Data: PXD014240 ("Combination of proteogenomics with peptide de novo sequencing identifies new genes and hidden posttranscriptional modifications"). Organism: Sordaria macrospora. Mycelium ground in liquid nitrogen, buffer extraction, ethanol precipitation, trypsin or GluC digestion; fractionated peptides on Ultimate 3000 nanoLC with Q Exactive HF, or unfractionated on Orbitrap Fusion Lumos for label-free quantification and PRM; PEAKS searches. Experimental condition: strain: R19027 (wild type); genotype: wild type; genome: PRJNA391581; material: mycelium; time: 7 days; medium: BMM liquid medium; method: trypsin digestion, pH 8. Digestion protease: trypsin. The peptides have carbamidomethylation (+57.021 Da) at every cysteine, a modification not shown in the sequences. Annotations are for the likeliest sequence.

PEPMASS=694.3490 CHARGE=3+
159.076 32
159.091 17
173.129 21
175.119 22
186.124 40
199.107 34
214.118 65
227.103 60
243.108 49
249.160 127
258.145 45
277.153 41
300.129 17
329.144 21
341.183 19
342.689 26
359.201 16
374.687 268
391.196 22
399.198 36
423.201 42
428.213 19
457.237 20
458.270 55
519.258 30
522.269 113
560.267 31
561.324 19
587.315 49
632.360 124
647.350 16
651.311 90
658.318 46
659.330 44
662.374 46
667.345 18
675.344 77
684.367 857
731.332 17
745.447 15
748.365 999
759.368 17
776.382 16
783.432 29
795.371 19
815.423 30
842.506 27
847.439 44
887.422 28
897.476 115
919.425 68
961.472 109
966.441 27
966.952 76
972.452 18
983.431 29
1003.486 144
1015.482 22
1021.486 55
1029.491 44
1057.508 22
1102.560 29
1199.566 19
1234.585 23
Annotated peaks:
175.119 y1
423.201 y3
522.269 y4
651.311 y5
748.365 y6
374.687 y6(2+)
847.439 y7
961.472 y8
277.153 b2
391.196 b3
519.258 b4
675.344 b6
776.382 b7
1021.486 b10
1234.585 b12
359.201 y3-64
458.270 y4-64
587.315 y5-64
684.367 y6-64
731.332 y6-17
342.689 y6-64(2+)
783.432 y7-64
897.476 y8-64
658.318 b6-17
759.368 b7-17
1003.486 b10-18
1102.560 b11-18
249.160 a2
647.350 a6
159.076 int TG
186.124 int VN-28
199.107 int PE-28
214.118 int VN
227.103 int PE
243.108 int NQ
258.145 int GVT
300.129 int NQG
399.198 int NQGV
Best candidate: YINQGVTTGSVNVPEVTM[Oxidation]R
Probability correct: 0.99
Also possible: n/a
Modified residues: oxidation on M18; Precursor mass error: -0.4 ppm; Intensity explained: 82%; Bonds covered: 13 of 18; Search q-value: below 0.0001; From protein: 2-oxoglutarate reductase (SMACR_04507, A0A8S8ZX46); Position in protein: 367-385; Taxon: Sordaria macrospora; Neutral mass: 2080.025 Da